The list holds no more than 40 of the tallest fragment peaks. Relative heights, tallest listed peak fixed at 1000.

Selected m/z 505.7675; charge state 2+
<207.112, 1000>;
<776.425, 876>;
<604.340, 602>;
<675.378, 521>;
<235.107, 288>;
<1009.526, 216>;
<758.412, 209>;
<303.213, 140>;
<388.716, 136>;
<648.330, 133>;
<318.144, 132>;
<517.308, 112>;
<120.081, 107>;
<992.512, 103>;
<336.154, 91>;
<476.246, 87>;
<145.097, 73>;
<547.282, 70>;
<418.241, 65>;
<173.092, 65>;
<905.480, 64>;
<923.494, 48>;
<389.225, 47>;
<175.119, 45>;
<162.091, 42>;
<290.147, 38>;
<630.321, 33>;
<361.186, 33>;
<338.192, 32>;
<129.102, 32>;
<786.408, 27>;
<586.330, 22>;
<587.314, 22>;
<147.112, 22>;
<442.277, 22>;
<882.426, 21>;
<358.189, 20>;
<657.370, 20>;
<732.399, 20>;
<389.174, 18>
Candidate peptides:
#1 SFTASVDRK - 0.99
Elemental formula: C43H71N13O15
Error: +1.2 ppm
Share of listed intensity explained: 83%
Bond coverage: 8 of 8
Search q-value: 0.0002
Peak identities: a2 207.112, y7 776.425, y5 604.340, y6 675.378, b2 235.107, y7-H2O 758.412, y2 303.213, y7++ 388.716, b3-H2O 318.144, y4 517.308, imm F 120.081, b3 336.154, int TA-CO 145.097, y3 418.241, int TA 173.092, y8-H2O 905.480, y8 923.494, y6++ 338.192, y1-H2O 129.102, y5-H2O 586.330, y5-NH3 587.314, y1 147.112, y6-H2O 657.370

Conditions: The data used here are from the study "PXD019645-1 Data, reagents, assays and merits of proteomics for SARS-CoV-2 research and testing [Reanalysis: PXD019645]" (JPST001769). Proteolytic enzyme: trypsin. Instrument: Orbitrap Fusion Lumos.